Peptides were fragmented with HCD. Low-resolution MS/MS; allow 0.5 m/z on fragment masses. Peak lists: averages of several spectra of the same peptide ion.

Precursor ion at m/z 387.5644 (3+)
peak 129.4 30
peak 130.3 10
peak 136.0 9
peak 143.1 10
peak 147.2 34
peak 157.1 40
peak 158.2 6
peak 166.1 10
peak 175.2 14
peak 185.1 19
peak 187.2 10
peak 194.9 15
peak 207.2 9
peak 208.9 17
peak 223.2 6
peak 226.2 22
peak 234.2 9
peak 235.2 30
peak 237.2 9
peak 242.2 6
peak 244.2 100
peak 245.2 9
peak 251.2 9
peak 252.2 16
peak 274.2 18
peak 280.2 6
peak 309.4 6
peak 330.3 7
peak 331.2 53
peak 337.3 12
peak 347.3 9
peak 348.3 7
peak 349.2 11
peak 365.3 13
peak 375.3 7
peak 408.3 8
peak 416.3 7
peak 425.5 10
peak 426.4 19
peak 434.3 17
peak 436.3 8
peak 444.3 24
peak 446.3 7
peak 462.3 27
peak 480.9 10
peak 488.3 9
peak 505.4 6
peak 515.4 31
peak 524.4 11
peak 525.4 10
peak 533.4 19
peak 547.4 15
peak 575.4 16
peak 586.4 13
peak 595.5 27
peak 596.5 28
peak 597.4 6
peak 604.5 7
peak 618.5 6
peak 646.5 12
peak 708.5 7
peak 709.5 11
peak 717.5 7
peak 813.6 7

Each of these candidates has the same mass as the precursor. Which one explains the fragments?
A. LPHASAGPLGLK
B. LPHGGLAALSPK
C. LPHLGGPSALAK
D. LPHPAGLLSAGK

The peptide is LPHGGLAALSPK (B). Ion types: b and y; matched: 5 for A, 14 for B, 9 for C and 5 for D.

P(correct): 99%
Fragment assignments: 147.2 is y1 | 226.2 is y2-H2O | 244.2 is y2 | 330.3 is b3-H2O | 331.2 is y3 | 348.3 is b3 | 426.4 is y4-H2O | 434.3 is a5 | 444.3 is y4 | 462.3 is b5 | 515.4 is y5 | 524.4 is y11 2+ | 575.4 is b6 | 586.4 is y6 | 646.5 is b7 | 717.5 is b8 | 813.6 is y9